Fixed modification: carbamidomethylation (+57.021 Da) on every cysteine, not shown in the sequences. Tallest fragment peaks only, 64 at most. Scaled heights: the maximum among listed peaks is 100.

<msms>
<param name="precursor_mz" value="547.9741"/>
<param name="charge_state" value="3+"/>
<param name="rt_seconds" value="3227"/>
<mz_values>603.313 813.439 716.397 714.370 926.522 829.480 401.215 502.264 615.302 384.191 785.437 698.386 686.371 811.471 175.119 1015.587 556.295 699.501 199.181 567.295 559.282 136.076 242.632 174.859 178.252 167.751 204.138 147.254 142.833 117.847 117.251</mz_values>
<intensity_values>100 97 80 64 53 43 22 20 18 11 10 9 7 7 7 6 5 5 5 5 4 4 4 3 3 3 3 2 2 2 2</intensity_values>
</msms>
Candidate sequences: {"KEEIDVVILTTPER": "99%"}
Chemical formula: C72H124N18O25
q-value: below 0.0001
Protein: Redox-sensing transcriptional repressor Rex (rex, P60385)
Protein positions: 144-157
Species: Staphylococcus aureus
Precursor neutral mass: 1640.900 Da
Order taken from the database: K1-D5, P12-E13
Ion assignments:
y5 603.313
b7 813.439
y6 716.397
b6 714.370
b8 926.522
y7 829.480
y3 401.215
y4 502.264
b5 615.302
y3-17 384.191
y6-18 698.386
a6 686.371
y7-18 811.471
y1 175.119
y4-18^2 242.632

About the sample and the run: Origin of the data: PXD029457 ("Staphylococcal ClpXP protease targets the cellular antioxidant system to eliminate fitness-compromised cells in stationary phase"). Origin (species): Staphylococcus aureus. Digestion: trypsin. Source instrument: Orbitrap Fusion Lumos.